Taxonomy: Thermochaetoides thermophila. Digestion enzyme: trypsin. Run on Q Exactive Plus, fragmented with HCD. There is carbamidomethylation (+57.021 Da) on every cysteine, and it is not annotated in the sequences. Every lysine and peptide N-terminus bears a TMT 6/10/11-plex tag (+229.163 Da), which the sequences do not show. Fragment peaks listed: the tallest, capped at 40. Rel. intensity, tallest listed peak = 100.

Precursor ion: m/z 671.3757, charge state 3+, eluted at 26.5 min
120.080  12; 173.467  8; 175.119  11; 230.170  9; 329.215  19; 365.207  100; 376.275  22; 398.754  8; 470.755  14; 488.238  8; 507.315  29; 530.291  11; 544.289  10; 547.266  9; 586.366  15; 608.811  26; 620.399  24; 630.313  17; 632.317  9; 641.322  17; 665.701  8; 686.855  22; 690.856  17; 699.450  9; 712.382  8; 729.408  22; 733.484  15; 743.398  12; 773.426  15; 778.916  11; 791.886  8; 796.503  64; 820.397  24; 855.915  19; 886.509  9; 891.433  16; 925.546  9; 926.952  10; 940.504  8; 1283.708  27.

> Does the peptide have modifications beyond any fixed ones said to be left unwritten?
Negative.

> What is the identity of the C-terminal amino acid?
That is arginine (R).

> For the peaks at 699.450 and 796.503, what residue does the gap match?
The match is proline (P): gap 97.053, residue mass 97.053.

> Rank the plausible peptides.
RVEDPNFEPLGQLIR (99%)

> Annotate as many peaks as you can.
ion	m/z
b4++	365.207
y7	796.503
y11	1283.708
b8++	608.811
b4	729.408
y5	586.366
b6++	470.755
Imm-F	120.080
y1	175.119
b7++	544.289
y6	699.450
intact tag	230.170
y8	925.546
b4-NH3	712.382
parent-NH3+++	665.701
y7++	398.754
b6	940.504

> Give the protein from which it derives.
GYF domain-containing protein (CTHT_0064880, G0SG34, Chaetomium thermophilum), residues 749 to 763.

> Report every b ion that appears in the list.
b4, b6, b7 and b8.